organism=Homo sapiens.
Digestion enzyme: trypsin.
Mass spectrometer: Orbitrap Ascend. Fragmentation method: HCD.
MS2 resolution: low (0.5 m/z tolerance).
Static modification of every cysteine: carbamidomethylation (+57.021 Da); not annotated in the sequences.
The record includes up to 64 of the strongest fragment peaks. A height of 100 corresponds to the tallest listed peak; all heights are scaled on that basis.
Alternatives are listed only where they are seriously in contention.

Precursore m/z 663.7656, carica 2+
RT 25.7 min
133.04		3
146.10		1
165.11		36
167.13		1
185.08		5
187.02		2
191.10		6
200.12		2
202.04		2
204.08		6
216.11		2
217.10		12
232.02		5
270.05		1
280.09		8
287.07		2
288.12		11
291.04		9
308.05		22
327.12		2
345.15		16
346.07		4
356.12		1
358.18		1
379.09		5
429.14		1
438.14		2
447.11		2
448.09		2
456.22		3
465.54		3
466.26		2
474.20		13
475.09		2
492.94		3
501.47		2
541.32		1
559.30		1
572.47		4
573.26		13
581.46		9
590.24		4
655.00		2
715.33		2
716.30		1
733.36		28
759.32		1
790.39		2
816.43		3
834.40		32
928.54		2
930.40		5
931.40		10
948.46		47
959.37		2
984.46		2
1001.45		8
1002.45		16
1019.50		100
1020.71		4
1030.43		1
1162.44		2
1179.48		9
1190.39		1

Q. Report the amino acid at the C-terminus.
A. It is arginine (R).

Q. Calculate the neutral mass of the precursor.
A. Mass (neutral) 1325.517 Da, computed as (m/z − 1.00728) × 2.

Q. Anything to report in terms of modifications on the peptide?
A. Reportable modification: yes; a heavy SILAC label on R10.

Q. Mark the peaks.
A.
mz,ion
185.08,y1
345.15,y2
474.20,y3
573.26,y4
733.36,y5
834.40,y6
948.46,y7
1019.50,y8
1179.48,y9
590.24,y9(2+)
308.05,b2
379.09,b3
327.12,y2-H2O
456.22,y3-H2O
816.43,y6-H2O
930.40,y7-H2O
931.40,y7-NH3
1001.45,y8-H2O
1002.45,y8-NH3
1162.44,y9-NH3
581.46,y9-H2O(2+)
291.04,b2-NH3
280.09,a2

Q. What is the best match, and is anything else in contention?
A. FCANTCVECR[+10.0083] (prob. 99%)

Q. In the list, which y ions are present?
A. y1, y2, y3, y4, y5, y6, y7, y8 and y9.